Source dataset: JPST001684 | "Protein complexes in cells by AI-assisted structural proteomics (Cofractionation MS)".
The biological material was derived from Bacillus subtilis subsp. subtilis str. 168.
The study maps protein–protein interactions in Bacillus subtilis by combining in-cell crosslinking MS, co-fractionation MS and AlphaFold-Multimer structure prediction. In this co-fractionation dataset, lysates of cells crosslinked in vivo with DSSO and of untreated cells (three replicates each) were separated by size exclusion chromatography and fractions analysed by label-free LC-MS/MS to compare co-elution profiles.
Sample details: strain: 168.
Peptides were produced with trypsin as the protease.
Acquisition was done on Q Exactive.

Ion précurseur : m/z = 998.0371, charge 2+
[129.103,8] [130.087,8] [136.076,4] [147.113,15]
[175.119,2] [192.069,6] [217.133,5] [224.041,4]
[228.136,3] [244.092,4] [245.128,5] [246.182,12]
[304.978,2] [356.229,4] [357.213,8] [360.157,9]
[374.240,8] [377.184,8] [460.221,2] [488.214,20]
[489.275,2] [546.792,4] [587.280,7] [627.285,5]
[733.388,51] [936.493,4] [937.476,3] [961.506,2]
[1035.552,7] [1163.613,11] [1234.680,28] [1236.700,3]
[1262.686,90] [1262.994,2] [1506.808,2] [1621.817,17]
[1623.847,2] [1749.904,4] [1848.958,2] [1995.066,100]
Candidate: [Gln->pyro-Glu]-QSGQSRPLVVGAVPFDQVK (secure, 99%)
Modifications: cyclisation to pyroglutamate on the N-terminus
Elemental formula: C89H143N25O27
Bonds covered: 10 of 18
Protein's organism: Bacillus subtilis
Residues whose order the peaks leave open: Q1-R6, P7-V9, P14-F15
Peak assignments:
m/z 147.11: y_1
m/z 246.18: y_2
m/z 374.24: y_3
m/z 733.39: y_6
m/z 627.29: b_6
m/z 936.49: b_9
m/z 1035.55: b_10
m/z 546.79: b_11^2+
m/z 1163.61: b_12
m/z 1262.69: b_13
m/z 1506.81: b_15
m/z 1749.90: b_17
m/z 1848.96: b_18
m/z 129.10: y_1-H2O
m/z 130.09: y_1-NH3
m/z 356.23: y_3-H2O
m/z 357.21: y_3-NH3
m/z 1995.07: parent
m/z 217.13: int(PF-CO)
m/z 228.14: int(QV)
m/z 244.09: int(DQ)
m/z 245.13: int(PF)
m/z 360.16: int(PFD)
m/z 488.21: int(PFDQ)
m/z 587.28: int(PFDQV)